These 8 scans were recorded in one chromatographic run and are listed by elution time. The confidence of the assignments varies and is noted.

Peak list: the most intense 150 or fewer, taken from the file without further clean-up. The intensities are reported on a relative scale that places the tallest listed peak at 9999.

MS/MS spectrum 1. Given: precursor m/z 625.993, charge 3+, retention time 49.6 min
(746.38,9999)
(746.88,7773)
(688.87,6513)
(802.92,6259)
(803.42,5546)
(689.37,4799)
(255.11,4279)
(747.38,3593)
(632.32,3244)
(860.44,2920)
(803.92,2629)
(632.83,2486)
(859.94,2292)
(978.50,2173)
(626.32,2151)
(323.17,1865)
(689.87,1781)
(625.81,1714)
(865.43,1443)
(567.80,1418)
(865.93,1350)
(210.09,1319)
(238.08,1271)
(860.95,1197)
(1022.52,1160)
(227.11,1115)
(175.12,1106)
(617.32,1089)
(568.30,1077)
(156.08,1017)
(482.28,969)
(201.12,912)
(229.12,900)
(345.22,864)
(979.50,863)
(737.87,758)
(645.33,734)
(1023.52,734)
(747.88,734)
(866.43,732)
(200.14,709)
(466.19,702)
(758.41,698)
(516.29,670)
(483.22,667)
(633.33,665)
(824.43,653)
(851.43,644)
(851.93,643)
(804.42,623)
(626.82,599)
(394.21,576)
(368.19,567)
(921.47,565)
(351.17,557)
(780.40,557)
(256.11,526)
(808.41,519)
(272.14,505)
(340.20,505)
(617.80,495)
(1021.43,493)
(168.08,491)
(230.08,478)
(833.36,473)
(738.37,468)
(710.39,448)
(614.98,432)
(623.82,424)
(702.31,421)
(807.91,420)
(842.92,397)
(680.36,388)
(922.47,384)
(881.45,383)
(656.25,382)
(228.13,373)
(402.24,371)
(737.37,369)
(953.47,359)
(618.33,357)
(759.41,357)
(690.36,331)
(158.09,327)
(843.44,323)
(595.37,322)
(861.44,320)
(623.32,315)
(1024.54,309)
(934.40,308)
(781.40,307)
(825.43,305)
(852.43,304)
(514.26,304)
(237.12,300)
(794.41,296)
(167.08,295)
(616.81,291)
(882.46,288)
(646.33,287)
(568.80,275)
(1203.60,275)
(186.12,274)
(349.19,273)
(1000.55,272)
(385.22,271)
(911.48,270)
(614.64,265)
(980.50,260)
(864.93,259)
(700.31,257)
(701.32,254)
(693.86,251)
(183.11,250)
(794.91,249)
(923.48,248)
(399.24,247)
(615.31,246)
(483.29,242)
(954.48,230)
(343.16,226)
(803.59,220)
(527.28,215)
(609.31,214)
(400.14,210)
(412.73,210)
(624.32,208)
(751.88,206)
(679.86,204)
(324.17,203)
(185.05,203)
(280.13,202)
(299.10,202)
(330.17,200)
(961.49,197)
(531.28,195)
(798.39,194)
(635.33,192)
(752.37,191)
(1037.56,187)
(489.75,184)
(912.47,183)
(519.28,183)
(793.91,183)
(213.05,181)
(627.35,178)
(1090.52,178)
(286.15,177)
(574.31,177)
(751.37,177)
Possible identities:
1. R[+0.9840]NLDIERPTYTNLNR: 75%
2. RN[+0.9840]LDIERPTYTNLNR: 15%
Too few site-determining ions to place the modification firmly.
Fragment assignments (best match): 746.38 = y12++, 746.88 = y12++ isotope, 688.87 = y11++, 802.92 = y13++, 803.42 = y13++ isotope, 689.37 = y11++ isotope, 255.11 = b2-NH3, 747.38 = y12++ 2nd isotope, 632.32 = y10++, 860.44 = y14++ isotope, 803.92 = y13++ 2nd isotope, 632.83 = y10++ isotope, 859.94 = y14++, 978.50 = y8, 689.87 = y11++ 2nd isotope, 567.80 = y9++, 860.95 = y14++ 2nd isotope, 175.12 = y1, 568.30 = y9++ isotope, 201.12 = internal-LD-CO, 229.12 = internal-LD, 979.50 = y8 isotope, 737.87 = b12++, 747.88 = y12++ 3rd isotope, 200.14 = internal-NL-CO, 516.29 = y4, 483.22 = b4-NH3, 633.33 = y10++ 2nd isotope, 851.43 = b14++, 851.93 = b14++ isotope, 804.42 = y13++ 3rd isotope, 368.19 = b3-NH3, 780.40 = y6, 256.11 = b2-NH3 isotope, 272.14 = b2, 738.37 = b12++ isotope, 623.82 = y10-H2O++ isotope, 842.92 = b14-NH3++, 680.36 = y11-NH3++, 881.45 = y7, 228.13 = internal-NL, 402.24 = y3, 737.37 = y12-H2O++, 690.36 = y11++ 3rd isotope, 158.09 = y1-NH3, 623.32 = y10-H2O++, 781.40 = y6 isotope, 852.43 = b14++ 2nd isotope, 514.26 = internal-DIER, 794.41 = b13++, 568.80 = y9++ 2nd isotope, 385.22 = b3, 980.50 = y8 2nd isotope, 794.91 = b13++ isotope, 399.24 = internal-IER, 343.16 = internal-NLD, 624.32 = y10-H2O++ 2nd isotope, 679.86 = y11-H2O++, 489.75 = y8++, 793.91 = y13-H2O++, 286.15 = internal-ER

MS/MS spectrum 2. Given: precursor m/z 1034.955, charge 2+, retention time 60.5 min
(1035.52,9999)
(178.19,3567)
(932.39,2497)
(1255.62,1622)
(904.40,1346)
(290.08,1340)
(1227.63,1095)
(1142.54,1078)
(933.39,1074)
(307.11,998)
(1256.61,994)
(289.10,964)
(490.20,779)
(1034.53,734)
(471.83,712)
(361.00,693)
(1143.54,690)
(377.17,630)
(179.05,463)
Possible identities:
1. RSMDEANQPLLTDQYQC[+57.0215]: 90%
Formula: C84H133N25O32S2; Monoisotopic mass: 2067.8990 Da; Source protein: 5,6-dihydroxyindole-2-carboxylic acid oxidase (TYRP1, P17643); Cleavage: one end was not made by the enzyme; Order taken from the database: R1-D4, E5-Q8, P9-L10, T12-Y15
Fragment assignments: 932.39 = b8, 1255.62 = b11, 904.40 = a8, 290.08 = y2-NH3, 1142.54 = b10, 933.39 = b8 isotope, 307.11 = y2, 1256.61 = b11 isotope, 289.10 = y2-H2O, 490.20 = b4, 1143.54 = b10 isotope, 179.05 = y1

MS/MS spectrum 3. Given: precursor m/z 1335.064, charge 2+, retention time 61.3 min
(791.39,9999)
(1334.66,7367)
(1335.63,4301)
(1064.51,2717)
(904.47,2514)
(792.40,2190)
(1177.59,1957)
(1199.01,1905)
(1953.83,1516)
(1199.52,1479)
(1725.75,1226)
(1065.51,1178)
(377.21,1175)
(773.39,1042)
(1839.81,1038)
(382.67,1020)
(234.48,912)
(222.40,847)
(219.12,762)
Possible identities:
1. GTNPC[+57.0215]SVNN[+0.9840]GDC[+57.0215]SQLC[+57.0215]LPTSETTR: 45%
2. GTNPC[+57.0215]SVNNGDC[+57.0215]SQ[+0.9840]LC[+57.0215]LPTSETTR: 40%
Too few site-determining ions to place the modification firmly.
Fragment assignments (best match): 791.39 = y7, 1064.51 = y9, 904.47 = y8, 792.40 = y7 isotope, 1177.59 = y10, 1199.01 = y21++, 1953.83 = y17, 1199.52 = y21++ isotope, 1065.51 = y9 isotope, 377.21 = y3

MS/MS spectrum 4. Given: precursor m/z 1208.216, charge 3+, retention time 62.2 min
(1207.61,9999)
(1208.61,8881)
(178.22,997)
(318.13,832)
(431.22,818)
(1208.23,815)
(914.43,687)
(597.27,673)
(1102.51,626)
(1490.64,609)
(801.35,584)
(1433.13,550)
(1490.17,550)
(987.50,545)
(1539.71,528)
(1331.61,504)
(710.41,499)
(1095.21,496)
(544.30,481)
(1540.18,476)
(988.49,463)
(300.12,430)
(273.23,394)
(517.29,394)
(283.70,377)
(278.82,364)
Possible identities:
1. TSELIVDGQEEKDTDVEEGSEVEDERPAWNSK at M+2: 60%
Fragment assignments: 318.13 = b3, 431.22 = b4, 1102.51 = y9, 987.50 = y8, 544.30 = b5, 300.12 = b3-H2O

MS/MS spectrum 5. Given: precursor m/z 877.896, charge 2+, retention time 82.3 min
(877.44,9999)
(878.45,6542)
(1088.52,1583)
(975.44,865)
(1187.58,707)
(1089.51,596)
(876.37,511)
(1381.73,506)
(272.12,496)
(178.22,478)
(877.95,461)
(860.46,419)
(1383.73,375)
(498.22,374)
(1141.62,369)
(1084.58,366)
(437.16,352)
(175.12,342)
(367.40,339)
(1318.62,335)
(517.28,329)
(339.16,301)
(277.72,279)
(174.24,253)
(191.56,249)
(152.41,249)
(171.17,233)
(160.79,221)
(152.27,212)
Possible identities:
1. SAYDMVLVEDDEVNR: 90%
Formula: C73H115N19O29S; Monoisotopic mass: 1753.7829 Da; Cleavage: one end was not made by the enzyme; Order taken from the database: S1-D4, V8-D11, E12-N14
Fragment assignments: 1088.52 = y9, 975.44 = y8, 1187.58 = y10, 437.16 = b4, 175.12 = y1, 1318.62 = y11, 517.28 = y4

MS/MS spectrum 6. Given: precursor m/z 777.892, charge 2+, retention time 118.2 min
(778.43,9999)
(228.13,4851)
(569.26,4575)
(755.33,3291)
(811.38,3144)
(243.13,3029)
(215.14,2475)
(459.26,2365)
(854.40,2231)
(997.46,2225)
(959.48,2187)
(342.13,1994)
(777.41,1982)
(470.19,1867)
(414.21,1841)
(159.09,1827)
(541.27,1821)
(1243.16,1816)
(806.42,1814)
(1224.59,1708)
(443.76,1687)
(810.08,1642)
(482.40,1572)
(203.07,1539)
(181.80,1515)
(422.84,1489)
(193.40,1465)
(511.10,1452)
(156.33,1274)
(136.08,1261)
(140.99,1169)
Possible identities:
1. LEPEDQVWVQVGVG: 90%
Formula: C70H107N17O23; Monoisotopic mass: 1553.7726 Da; Source protein: Complement C1q tumor necrosis factor-related protein 5 (C1QTNF5, Q9BXJ0); Cleavage: one end was not made by the enzyme; Order taken from the database: L1-E2, P3-V7, V11-G14
Fragment assignments: 569.26 = internal-PEDQV, 811.38 = b7, 243.13 = b2, 215.14 = a2, 459.26 = y5, 997.46 = b8, 342.13 = internal-PED, 470.19 = internal-PEDQ, 414.21 = internal-QVW, 159.09 = Imm-W, 1224.59 = b10

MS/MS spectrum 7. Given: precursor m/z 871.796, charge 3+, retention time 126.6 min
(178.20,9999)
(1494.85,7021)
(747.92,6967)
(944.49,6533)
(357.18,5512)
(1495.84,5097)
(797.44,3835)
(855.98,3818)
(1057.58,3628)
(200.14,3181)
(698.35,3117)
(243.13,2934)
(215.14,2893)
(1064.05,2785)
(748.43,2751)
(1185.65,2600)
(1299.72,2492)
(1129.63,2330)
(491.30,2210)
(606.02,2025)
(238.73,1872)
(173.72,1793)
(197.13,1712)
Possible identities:
1. IENIYN[+0.9840]RSQPVLQIFVHGESLR: 60%
2. IENIYNRSQ[+0.9840]PVLQIFVHGESLR: 25%
Source protein: Long-chain-fatty-acid--CoA ligase 5 (ACSL5, Q9ULC5)
Fragment assignments (best match): 1494.85 = y13, 747.92 = y13++, 944.49 = y8, 357.18 = b3, 797.44 = y7, 1057.58 = y9, 698.35 = y6, 243.13 = b2, 215.14 = a2, 1064.05 = y18-NH3++, 748.43 = y13++ isotope, 1185.65 = y10, 197.13 = internal-PV

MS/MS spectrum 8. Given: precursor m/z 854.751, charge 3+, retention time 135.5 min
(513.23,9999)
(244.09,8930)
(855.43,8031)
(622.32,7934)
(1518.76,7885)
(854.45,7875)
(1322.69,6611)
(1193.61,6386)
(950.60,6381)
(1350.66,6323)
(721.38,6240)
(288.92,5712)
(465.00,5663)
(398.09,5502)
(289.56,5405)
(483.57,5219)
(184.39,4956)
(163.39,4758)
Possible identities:
1. NESTVPESVTPVEGDWLVWTSTK at M+1: 60%
Fragment assignments: 513.23 = b5-H2O, 244.09 = b2, 622.32 = y5, 721.38 = y6

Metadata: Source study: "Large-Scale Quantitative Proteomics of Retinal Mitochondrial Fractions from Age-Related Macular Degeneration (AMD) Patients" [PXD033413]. The biological source of the sample is Homo sapiens. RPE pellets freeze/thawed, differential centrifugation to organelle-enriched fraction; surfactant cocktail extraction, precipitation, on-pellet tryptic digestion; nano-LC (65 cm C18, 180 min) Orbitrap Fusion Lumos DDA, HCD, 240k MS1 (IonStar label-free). Sample conditions: material: retinal pigment epithelium, organelle-enriched fraction; clinical group: no AMD (Minnesota Grading System stage 1). Proteolytic enzyme: trypsin. Acquired on Orbitrap Fusion Lumos.